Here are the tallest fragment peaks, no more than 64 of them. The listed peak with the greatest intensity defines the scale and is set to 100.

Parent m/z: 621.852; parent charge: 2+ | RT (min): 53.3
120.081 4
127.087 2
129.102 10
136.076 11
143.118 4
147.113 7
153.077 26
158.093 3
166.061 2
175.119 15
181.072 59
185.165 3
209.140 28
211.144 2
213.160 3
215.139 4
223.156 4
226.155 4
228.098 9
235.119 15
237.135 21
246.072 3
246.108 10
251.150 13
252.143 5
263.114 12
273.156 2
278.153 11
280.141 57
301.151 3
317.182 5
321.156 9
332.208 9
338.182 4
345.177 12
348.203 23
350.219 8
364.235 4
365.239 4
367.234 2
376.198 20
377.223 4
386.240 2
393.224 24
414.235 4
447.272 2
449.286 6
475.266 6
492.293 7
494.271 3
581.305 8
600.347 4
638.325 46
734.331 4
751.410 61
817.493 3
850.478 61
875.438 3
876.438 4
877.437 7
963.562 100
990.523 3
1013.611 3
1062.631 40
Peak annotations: [(175.119, "y1"), (338.182, "y2"), (494.271, "y4"), (581.305, "y5"), (638.325, "y6"), (751.410, "y7"), (850.478, "y8"), (963.562, "y9"), (1062.631, "y10"), (181.072, "b1"), (280.141, "b2"), (393.224, "b3"), (492.293, "b4"), (158.093, "y1-NH3"), (321.156, "y2-NH3"), (153.077, "a1"), (252.143, "a2"), (185.165, "int VL-CO"), (213.160, "int VL"), (301.151, "int GSGV"), (136.076, "Imm-Y")]
Sequence: [Carbamyl]-HVLVLGSGVYR, 99%
Modified residues: carbamylation on the N-terminus; Elemental formula: C56H91N17O15; Monoisotopic mass: 1241.6881 Da; Explained intensity: 64%; Species: Homo sapiens; Order not fixed by the main ion series: G8-V9

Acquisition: Taxonomy: Homo sapiens. Fragmentation technique: HCD.